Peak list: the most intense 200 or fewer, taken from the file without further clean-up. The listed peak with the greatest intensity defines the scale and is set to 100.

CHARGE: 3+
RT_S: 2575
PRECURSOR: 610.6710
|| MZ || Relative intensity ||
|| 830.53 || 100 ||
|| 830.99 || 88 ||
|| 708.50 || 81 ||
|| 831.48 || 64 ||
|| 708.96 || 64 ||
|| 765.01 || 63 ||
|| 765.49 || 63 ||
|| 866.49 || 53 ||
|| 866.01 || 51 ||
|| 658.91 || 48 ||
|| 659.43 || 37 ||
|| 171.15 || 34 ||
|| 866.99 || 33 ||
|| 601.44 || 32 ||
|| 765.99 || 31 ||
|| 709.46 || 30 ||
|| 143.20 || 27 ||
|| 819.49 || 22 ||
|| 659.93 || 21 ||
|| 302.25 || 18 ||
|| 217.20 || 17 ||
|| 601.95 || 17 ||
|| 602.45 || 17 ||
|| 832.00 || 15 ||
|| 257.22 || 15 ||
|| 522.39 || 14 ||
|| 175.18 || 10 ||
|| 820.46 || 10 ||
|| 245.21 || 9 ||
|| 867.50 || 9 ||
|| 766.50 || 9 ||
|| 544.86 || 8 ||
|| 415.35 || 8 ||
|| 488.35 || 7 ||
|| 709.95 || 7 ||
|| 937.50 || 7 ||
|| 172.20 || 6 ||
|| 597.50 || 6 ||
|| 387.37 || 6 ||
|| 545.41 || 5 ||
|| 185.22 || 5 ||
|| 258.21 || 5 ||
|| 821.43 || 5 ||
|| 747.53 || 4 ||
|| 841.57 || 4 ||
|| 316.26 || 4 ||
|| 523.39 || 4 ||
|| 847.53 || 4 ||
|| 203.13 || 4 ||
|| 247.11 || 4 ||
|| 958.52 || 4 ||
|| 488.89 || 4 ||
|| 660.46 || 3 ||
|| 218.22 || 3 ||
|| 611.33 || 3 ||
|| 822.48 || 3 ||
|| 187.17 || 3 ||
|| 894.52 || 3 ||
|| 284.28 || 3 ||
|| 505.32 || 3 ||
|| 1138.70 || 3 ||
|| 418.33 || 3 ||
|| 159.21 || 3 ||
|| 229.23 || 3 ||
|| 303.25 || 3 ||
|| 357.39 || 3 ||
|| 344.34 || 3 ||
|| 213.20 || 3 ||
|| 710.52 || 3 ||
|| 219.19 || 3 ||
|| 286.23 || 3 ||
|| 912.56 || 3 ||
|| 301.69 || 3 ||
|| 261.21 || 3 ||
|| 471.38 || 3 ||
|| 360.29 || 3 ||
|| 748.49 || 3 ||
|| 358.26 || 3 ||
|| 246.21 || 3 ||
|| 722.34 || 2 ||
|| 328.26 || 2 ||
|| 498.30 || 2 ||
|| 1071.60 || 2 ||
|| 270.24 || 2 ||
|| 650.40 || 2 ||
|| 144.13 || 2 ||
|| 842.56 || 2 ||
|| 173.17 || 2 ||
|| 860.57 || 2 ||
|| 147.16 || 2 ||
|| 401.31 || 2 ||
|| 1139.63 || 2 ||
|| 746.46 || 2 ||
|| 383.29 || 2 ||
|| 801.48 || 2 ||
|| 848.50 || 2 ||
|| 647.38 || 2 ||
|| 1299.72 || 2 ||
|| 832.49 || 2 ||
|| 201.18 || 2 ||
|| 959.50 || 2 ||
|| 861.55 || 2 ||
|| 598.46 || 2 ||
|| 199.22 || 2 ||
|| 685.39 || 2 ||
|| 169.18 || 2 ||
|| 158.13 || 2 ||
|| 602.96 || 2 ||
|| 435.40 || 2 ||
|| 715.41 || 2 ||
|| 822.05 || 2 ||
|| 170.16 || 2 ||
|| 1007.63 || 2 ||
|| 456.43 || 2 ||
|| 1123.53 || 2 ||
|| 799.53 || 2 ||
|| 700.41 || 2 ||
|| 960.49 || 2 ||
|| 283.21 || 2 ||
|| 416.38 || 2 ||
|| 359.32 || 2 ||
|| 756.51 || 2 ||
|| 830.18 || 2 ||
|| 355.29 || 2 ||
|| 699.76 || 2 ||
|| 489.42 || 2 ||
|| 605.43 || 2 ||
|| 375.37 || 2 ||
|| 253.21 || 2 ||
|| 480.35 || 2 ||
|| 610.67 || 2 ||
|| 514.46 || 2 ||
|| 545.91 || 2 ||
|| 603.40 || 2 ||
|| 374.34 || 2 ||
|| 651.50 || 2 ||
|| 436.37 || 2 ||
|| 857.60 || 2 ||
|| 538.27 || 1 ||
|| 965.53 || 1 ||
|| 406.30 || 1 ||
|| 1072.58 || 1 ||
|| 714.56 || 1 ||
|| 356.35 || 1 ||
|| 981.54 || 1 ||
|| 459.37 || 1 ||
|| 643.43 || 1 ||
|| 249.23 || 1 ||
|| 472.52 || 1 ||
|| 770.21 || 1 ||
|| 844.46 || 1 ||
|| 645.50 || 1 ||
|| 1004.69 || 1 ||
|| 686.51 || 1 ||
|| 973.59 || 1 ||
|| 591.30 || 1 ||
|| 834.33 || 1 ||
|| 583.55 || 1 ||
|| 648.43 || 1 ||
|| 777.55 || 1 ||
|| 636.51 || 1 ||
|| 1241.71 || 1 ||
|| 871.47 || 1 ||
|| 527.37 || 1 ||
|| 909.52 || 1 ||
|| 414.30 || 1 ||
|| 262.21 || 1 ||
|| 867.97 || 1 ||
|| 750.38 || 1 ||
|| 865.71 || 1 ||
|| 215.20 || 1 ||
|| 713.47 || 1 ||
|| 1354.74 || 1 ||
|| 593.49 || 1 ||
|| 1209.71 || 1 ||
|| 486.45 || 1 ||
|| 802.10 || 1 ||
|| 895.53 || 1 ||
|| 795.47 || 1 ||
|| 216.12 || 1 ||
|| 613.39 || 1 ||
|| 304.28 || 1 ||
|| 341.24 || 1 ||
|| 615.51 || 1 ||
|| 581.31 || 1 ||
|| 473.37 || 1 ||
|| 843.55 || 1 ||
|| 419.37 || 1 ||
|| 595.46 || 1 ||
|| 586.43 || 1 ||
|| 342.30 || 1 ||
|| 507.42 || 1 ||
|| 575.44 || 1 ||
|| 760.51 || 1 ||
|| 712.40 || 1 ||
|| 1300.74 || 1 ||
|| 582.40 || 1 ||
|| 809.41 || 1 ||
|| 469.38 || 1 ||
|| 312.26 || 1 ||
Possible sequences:
  VAMLVDLLRPAESPYR | near certain
Mods: none | Formula: C82H136N22O23S | Protein match: Beta-lactamase domain protein (Nmar_1358, A9A2L5) | Position in protein: 363-378 | Organism: Nitrosopumilus maritimus | Stretches of unproven order: A11-E12, S13-Y15
Annotation: 143.20 a2, 171.15 b2, 175.18 y1, 302.25 b3, 415.35 b4, 416.38 b4 13C, 488.35 y8 2+, 522.39 y4, 523.39 y4 13C, 544.86 y9 2+, 601.44 y10 2+, 658.91 y11 2+, 708.50 y12 2+, 722.34 y6, 765.01 y13 2+, 801.48 y7-H2O, 819.49 y7, 820.46 y7 13C, 830.53 y14 2+, 866.01 y15 2+

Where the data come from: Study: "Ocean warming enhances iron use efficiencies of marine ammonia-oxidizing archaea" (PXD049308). The sample originates from Nitrosopumilus maritimus SCM1. Digest: trypsin. The instrument was Orbitrap Fusion. Low-resolution MS/MS; allow 0.5 m/z on fragment masses.